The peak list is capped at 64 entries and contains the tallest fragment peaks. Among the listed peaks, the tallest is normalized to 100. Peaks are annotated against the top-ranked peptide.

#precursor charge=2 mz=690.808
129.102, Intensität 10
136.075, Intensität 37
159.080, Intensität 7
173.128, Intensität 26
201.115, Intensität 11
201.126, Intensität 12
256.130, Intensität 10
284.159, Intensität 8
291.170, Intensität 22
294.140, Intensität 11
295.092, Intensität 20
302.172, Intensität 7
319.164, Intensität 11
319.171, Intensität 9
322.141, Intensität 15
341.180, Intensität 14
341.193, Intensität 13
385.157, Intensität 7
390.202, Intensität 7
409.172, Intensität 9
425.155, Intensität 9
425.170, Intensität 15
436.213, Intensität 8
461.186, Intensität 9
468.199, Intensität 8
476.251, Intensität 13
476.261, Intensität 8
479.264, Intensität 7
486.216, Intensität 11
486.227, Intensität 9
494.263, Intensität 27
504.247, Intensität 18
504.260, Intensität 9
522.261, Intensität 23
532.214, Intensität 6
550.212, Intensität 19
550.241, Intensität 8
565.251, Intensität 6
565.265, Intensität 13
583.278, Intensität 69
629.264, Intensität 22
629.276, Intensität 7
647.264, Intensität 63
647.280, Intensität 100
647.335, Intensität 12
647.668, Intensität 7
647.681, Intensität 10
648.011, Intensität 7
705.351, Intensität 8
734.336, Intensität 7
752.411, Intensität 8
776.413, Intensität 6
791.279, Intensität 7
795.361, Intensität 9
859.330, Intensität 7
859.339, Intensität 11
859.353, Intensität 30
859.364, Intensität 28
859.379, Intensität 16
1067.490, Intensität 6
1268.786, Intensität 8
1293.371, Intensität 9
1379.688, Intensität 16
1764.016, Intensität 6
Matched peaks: 295.092 is y2 +M[+15.9949]E; 550.212 is y5 +PGT; 647.264 is y6 +P; 859.353 is y8 +PD; 201.126 is b2 +SI; 302.172 is b3 +T; 522.261 is b5 +GY; 734.336 is b7 +PD; 486.216 is y5-CH4SO; 532.214 is y5-H2O; 583.278 is y6-CH4SO; 629.264 is y6-H2O; 795.361 is y8-CH4SO; 284.159 is b3-H2O; 341.180 is b4-H2O; 504.247 is b5-H2O; 173.128 is a2; 494.263 is a5; 256.130 is int(PGT); 322.141 is int(TGY); 565.265 is int(PDPPGT); 136.075 is immonium Y
Proposed peptide: SITGYPDPPGTM[+15.9949]E
Confidence in the match: confident, 99%
Calculated monoisotopic mass: 1379.5915 Da
Explained intensity: 48%
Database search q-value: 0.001
Species: Homo sapiens
Order not fixed by the main ion series: S1-I2, G4-Y5, P6-D7, P9-T11, M12-E13

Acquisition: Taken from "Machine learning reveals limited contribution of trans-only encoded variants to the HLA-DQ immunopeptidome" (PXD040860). The analysed material came from Homo sapiens. HLA-DQ-bound peptides were purified with an HLA-DQ-specific antibody from 16 HLA-homozygous B lymphoblastoid cell lines covering 14 frequent HLA-DQ molecules. The data were used to train and evaluate a peptide presentation predictor and to test whether trans-only HLA-DQ alpha/beta variants contribute to the HLA-DQ immunopeptidome. Each cell line's eluate was fractionated by reversed-phase HPLC, and each fraction was run separately. Conditions of this sample: run type: fraction series; strain: IHW09061; material: HLA-homozygous B lymphoblastoid cells; medium: RPMI with 15% fetal bovine serum and sodium pyruvate; extract: HLA-DQ-bound peptides (SPVL3 antibody affinity eluate); fraction: RP-HPLC fraction 20. Digestion: none; peptides measured without protease treatment. Instrument of acquisition: TripleTOF 5600.